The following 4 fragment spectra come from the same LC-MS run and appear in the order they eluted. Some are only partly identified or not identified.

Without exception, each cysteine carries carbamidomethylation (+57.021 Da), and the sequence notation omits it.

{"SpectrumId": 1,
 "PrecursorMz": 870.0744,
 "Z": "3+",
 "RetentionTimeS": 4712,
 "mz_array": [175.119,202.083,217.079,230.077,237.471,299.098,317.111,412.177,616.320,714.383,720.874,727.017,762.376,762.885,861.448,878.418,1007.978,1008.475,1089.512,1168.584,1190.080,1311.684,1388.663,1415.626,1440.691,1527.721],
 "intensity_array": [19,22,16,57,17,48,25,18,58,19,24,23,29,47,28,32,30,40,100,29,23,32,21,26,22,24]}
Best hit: NDSIYEELQKHDKEDFPASWR as its M+1 isotope, 90%
Chemical formula: C115H167N31O39
Matched intensity: 54%
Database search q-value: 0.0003
Protein match: Bis(5'-adenosyl)-triphosphatase (FHIT, P49789)
Precursor neutral mass: 2607.201 Da (M+1 peak)
Assigned peaks: 1089.512 -> y(17) 2+, 616.320 -> y(5), 230.077 -> b(2), 299.098 -> b(3)-H2O, 1008.475 -> y(16) 2+ isotope, 878.418 -> y(7), 1007.978 -> y(16) 2+, 317.111 -> b(3), 202.083 -> a(2), 175.119 -> y(1), 412.177 -> b(4)-H2O

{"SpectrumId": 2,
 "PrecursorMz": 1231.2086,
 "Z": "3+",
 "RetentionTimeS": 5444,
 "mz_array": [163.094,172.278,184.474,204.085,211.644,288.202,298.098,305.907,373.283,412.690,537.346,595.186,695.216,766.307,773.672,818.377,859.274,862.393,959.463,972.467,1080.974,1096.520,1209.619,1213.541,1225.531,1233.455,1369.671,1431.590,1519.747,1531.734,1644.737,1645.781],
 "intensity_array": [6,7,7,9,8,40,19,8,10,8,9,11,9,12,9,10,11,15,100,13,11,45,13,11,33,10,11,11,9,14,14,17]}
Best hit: CHCHQQSLYTDTICEINYSAIHPGLCEDLR as its M+1 isotope, 80%; alternatively CHCHQQSLYTDTICEIN(deam)YSAIHPGLCEDLR, 5%
Deamidation and a 13C precursor both add about 1 Da.
Protein match: Integrin beta-4 (ITGB4, P16144)
Precursor neutral mass: 3690.604 Da (M+1 peak)
Assigned peaks under the best match: 959.463 -> y(8), 1096.520 -> y(9), 288.202 -> y(2), 298.098 -> b(2), 1209.619 -> y(10), 766.307 -> b(12) 2+, 595.186 -> b(4)

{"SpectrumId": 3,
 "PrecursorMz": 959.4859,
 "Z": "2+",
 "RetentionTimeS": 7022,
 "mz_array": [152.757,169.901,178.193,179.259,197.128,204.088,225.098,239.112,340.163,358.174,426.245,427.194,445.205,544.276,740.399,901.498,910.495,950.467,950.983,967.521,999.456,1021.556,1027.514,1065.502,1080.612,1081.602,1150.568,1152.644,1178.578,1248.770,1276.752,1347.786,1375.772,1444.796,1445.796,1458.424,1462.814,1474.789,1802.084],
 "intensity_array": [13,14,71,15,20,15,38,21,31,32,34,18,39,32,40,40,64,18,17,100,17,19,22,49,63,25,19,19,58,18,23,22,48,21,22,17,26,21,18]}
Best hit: SRLS(ph)AIEIDIPVVSHTT, 60%; alternatively S(ph)RLSAIEIDIPVVSHTT, 35%
Localization is not certain.
Protein match: Claudin-12 (CLDN12, P56749)
Precursor neutral mass: 1916.957 Da
Assigned peaks under the best match: 967.521 -> b(9)-H3PO4, 910.495 -> precursor-H3PO4 2+, 1080.612 -> b(10)-H3PO4, 1178.578 -> b(10), 1065.502 -> b(9), 740.399 -> y(7), 445.205 -> y(4), 225.098 -> int SH, 426.245 -> b(4)-H3PO4, 544.276 -> y(5), 358.174 -> y(3), 340.163 -> y(3)-H2O, 1462.814 -> b(14)-H3PO4, 1081.602 -> y(10), 197.128 -> int PV, 950.467 -> b(8), 427.194 -> y(4)-H2O, 950.983 -> precursor-NH3 2+

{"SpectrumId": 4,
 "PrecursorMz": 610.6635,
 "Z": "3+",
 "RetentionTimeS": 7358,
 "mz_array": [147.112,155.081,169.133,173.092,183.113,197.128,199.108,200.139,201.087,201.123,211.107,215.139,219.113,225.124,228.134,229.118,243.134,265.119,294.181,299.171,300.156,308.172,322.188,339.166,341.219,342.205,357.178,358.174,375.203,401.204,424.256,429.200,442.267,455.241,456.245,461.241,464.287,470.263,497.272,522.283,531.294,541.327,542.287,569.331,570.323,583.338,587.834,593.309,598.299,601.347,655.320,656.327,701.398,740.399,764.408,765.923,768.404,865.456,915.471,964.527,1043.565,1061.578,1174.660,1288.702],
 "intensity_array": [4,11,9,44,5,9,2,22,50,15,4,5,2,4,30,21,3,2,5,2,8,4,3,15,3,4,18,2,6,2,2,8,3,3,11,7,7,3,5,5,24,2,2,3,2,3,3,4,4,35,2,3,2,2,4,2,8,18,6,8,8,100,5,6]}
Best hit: no peptide assigned
Precursor neutral mass: 1828.969 Da

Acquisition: The sample was prepared from Homo sapiens. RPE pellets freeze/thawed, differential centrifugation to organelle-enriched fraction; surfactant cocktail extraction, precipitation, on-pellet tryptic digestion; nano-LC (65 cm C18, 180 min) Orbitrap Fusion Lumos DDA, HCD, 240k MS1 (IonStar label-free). Sample details: material: retinal pigment epithelium, organelle-enriched fraction; clinical group: early AMD (Minnesota Grading System stage 2). Proteins were subjected to digestion with trypsin. Which instrument? Orbitrap Fusion Lumos.